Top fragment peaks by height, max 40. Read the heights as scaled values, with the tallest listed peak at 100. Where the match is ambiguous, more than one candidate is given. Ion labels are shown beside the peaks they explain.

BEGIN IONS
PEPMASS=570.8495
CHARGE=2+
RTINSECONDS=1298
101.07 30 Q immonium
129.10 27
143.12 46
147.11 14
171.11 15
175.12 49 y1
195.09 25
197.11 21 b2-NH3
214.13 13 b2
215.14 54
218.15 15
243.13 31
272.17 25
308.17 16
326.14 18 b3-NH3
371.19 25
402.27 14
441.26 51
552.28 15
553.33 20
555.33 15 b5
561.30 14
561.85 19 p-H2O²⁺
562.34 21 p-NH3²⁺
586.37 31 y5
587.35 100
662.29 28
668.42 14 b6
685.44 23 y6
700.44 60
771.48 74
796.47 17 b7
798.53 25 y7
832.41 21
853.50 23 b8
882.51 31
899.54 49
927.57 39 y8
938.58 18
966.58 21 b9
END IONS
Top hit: GRELVIQGLR
Assignment confidence: high
Could also be: nothing close
Calculated monoisotopic mass: 1139.6775 Da; Precursor mass error: +6.1 ppm; Intensity explained: 33%; Bonds covered: 8 of 9; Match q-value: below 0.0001; Measured neutral mass: 1139.684 Da

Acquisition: Experimental condition: material: cells; genotype: wild type; treatment: electron donor: methanol; dose: 20 mM; medium: sulfate basal medium with cobalt and vitamin B12; time: mid-exponential phase. Enzyme used for proteolysis: trypsin. The peptide ions were fragmented by HCD; the mass spectrometer was Orbitrap Exploris 480.